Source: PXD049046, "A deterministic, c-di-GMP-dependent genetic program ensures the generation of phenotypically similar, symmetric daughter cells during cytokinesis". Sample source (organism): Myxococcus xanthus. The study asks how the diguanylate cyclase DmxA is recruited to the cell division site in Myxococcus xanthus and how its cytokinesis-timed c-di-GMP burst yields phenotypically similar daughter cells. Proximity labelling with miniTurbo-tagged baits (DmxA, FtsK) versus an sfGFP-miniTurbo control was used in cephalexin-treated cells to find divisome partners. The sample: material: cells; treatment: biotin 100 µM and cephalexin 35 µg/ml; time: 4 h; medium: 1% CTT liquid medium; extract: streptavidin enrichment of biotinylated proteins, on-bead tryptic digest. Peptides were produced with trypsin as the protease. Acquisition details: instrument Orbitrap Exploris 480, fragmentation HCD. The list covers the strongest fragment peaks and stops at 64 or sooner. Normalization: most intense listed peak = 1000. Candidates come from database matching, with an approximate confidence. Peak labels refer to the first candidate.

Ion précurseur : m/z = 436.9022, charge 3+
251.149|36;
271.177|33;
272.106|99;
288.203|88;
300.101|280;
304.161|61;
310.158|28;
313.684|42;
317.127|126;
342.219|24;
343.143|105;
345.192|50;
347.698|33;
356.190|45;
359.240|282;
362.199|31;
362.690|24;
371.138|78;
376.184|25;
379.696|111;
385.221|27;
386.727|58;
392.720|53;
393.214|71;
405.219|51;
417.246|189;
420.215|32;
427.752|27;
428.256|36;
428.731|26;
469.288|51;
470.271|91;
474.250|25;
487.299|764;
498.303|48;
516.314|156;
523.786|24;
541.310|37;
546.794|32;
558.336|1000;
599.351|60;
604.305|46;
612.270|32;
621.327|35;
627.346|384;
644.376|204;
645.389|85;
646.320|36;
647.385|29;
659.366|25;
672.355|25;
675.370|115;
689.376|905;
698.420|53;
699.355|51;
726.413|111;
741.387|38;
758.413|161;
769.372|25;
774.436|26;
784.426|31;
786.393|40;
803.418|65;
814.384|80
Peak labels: 647.39 is y6+; 784.43 is y7+; 392.72 is y7++; 474.25 is y8++; 523.79 is y9++; 428.26 is y4-NH3+
Peptide: YVVYHTTQAVK
Est. probability: 0.90
PTMs: none | Monoisotopic mass: 1307.6874 Da | Precursor error: -2.0 ppm | Share of listed intensity explained: 3% | Backbone bonds with an ion: 4 of 10 | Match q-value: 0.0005 | Observed mass: 1307.685 Da
Probable second peptide in the scan: ANMAQAIR (2+), giving 288.20 is y2+; 317.13 is b3+; 359.24 is y3+; 487.30 is y4+; 558.34 is y5+; 689.38 is y6+; 803.42 is y7+